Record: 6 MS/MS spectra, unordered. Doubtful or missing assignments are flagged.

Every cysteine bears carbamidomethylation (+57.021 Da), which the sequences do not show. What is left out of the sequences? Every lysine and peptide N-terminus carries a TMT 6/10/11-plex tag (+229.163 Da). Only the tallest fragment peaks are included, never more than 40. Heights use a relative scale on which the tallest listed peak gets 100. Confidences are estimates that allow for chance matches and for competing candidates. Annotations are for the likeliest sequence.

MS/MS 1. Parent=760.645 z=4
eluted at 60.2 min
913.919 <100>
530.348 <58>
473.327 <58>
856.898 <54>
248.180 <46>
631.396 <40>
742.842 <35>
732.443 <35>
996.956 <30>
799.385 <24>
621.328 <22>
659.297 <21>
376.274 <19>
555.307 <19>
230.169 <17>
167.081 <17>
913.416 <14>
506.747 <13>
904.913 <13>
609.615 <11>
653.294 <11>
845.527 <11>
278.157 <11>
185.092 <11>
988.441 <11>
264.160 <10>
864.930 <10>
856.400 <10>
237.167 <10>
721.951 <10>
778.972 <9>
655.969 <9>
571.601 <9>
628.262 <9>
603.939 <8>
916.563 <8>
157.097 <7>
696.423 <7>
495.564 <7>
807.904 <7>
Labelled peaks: y1 = 376.274, y2 = 473.327, y2^2 = 237.167, y3 = 530.348, y4 = 631.396, tag ion = 230.169
ID: TS[Phospho]PPTPAMY[Phospho]KFRPAFPTGPK with an M+1 precursor
Chance of being right: 20%
Close rivals: TS[Phospho]PPT[Phospho]PAMYKFRPAFPTGPK with an M+1 precursor (confidence 15%); TSPPT[Phospho]PAMY[Phospho]KFRPAFPTGPK with an M+1 precursor (confidence 10%); T[Phospho]S[Phospho]PPTPAMYKFRPAFPTGPK with an M+1 precursor (confidence 5%)
Too few site-determining ions to place the modification firmly.

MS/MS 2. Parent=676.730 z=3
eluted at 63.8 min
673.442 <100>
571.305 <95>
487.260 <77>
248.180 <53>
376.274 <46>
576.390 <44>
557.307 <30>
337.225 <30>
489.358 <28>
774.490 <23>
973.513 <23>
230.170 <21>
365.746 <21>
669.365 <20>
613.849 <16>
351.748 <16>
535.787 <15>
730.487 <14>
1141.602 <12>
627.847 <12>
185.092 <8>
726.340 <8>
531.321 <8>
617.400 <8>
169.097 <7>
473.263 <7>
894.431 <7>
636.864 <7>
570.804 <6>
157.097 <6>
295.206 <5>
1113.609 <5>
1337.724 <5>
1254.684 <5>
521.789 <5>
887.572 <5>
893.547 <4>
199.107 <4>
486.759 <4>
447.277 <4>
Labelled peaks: y1 = 376.274, y2 = 489.358, y3 = 576.390, y5 = 774.490, y6 = 887.572, b8 = 1141.602, b8^2 = 571.305, b9 = 1254.684, b9^2 = 627.847, tag ion = 230.170
ID: IRHVM[Oxidation]DGSLPTSLK
Chance of being right: 40%

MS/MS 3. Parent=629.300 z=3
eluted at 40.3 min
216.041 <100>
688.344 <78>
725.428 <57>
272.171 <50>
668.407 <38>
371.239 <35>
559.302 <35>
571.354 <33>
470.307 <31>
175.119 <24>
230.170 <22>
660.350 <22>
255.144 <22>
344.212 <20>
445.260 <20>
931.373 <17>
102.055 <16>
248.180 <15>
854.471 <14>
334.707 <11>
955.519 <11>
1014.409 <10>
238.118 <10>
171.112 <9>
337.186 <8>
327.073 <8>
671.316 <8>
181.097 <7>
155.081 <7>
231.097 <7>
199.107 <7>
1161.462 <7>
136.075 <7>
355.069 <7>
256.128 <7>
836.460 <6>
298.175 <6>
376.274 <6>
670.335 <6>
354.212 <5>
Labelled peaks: y1 = 175.119, y2 = 272.171, y3 = 371.239, y4 = 470.307, y5 = 571.354, y6 = 668.407, y6^2 = 334.707, y7 = 725.428, y8 = 854.471, y9 = 955.519, b1 = 344.212, b2 = 445.260, b3 = 559.302, b4 = 688.344, b5 = 931.373, b7 = 1161.462, y2-NH3 = 255.144, y3-NH3 = 354.212, y8-H2O = 836.460, b4-H2O = 670.335, b4-NH3 = 671.316, b6-H2O = 1014.409, a4 = 660.350, int GP = 155.081, int PT-CO = 171.112, int PT-H2O = 181.097, int PT = 199.107, int TE = 231.097, int GPT-H2O = 238.118, int GPT = 256.128, int PTV = 298.175, imm. E = 102.055, imm. Y = 136.075, imm. Y(ph) = 216.041, tag ion = 230.170
ID: NTNEY[Phospho]TEGPTVVPR
Chance of being right: 99%
Bond coverage: 13 of 13
Protein: Protein sprouty homolog 2 (SPRY2, O43597)
Location: 51-64

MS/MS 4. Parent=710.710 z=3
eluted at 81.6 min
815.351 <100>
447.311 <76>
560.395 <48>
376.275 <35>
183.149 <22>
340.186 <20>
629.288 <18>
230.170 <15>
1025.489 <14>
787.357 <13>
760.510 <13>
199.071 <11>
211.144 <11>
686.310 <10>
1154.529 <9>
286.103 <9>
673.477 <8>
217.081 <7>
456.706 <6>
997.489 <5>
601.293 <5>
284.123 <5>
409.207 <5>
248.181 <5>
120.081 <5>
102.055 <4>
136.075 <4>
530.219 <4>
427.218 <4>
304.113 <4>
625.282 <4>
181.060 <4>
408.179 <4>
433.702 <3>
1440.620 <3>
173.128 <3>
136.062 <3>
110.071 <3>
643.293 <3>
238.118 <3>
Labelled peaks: y1 = 376.275, b2 = 530.219, b3 = 629.288, b4 = 686.310, b5 = 815.351, b7 = 1025.489, b8 = 1154.529, a3 = 601.293, a5 = 787.357, a7 = 997.489, int GEP = 284.123, int EPL = 340.186, int PLES = 427.218, imm. E = 102.055, imm. Y = 136.075, tag ion = 230.170
ID: Y[Phospho]GVGEPLESAPVLMK with an M+2 precursor
Chance of being right: 99%
Bond coverage: 7 of 14
Protein: Titin (TTN, Q8WZ42)
Location: 24726-24740

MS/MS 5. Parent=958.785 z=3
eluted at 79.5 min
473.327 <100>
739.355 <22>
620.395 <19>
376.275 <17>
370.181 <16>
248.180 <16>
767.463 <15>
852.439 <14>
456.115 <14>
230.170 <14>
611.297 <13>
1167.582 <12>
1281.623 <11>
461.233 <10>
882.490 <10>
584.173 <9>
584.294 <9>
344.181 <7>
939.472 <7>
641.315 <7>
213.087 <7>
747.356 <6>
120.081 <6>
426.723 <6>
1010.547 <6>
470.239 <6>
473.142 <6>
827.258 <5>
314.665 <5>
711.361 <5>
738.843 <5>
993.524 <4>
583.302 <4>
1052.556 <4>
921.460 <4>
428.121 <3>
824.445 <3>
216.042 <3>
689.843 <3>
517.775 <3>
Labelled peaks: b6 = 939.472, b6^2 = 470.239, b7 = 1052.556, b8 = 1167.582, b8^2 = 584.294, b9 = 1281.623, b9^2 = 641.315, b6-H2O = 921.460, b6-H2O^2 = 461.233, b7-H2O^2 = 517.775
ID: HGTDLWIDNMS[Phospho]SAVPN[Deamidated]HSPEK
Chance of being right: 25%
Close rivals: HGTDLWIDNMSSAVPNHS[Phospho]PEK with an M+1 precursor (confidence 25%)

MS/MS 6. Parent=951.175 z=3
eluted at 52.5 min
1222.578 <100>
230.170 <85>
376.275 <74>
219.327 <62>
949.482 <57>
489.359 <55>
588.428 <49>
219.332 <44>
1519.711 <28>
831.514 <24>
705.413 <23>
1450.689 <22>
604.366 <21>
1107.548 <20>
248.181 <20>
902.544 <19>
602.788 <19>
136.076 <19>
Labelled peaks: y1 = 376.275, y2 = 489.359, y3 = 588.428, y5 = 831.514, y6 = 902.544, b3 = 604.366, b4 = 705.413, b6 = 949.482, b8 = 1107.548, b9 = 1222.578, b11 = 1450.689, b12-H2O = 1519.711, tag ion = 230.170
ID: NFLTQ[Deamidated]DSADLDSIEAVANEVLK
Chance of being right: 95%
Bond coverage: 11 of 21
Protein: Laminin subunit beta-1 (LAMB1, P07942)
Location: 1509-1530

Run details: Organism of origin: Homo sapiens. Urea lysis, DTT/iodoacetamide, trypsin digestion, C18 desalting, TMT6/TMT10 (or TMT5) labelling; phosphotyrosine immunoprecipitation plus Fe-NTA spin column enrichment (supernatant kept); nanoLC on Agilent 1200 with Q Exactive/HF data-dependent acquisition. Protease used: trypsin. Fragmented using HCD.